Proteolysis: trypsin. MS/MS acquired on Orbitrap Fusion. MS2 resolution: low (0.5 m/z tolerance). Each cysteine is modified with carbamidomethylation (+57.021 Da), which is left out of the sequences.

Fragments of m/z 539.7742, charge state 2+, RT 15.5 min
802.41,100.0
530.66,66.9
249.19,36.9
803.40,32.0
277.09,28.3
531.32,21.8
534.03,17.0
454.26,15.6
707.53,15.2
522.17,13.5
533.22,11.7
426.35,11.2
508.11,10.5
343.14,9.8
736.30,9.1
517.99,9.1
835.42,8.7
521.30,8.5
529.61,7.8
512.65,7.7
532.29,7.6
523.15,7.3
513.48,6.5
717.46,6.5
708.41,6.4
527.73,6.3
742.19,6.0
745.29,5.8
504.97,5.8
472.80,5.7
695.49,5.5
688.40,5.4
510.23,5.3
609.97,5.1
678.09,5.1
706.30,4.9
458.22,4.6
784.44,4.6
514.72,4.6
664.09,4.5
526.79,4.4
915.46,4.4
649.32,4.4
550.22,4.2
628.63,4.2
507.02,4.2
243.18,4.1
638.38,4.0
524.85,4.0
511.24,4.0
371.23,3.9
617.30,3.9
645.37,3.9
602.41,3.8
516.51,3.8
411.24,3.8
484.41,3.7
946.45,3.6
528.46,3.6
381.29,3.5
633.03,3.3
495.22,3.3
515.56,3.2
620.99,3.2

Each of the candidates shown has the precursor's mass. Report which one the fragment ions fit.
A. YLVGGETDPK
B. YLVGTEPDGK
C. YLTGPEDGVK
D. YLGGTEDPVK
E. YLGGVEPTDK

The answer is D. Matches among the b and y ions: 5 for A, 5 for B, 5 for C, 9 for D and 6 for E.

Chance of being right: 99%
Assigned peaks:
a2 249.19
b2 277.09
y3 343.14
y4 458.22
precursor-H2O++ 530.66
y6 688.40
b7 736.30
y7 745.29
y8-H2O 784.44
y8 802.41
y8 iso1 803.40
y9 915.46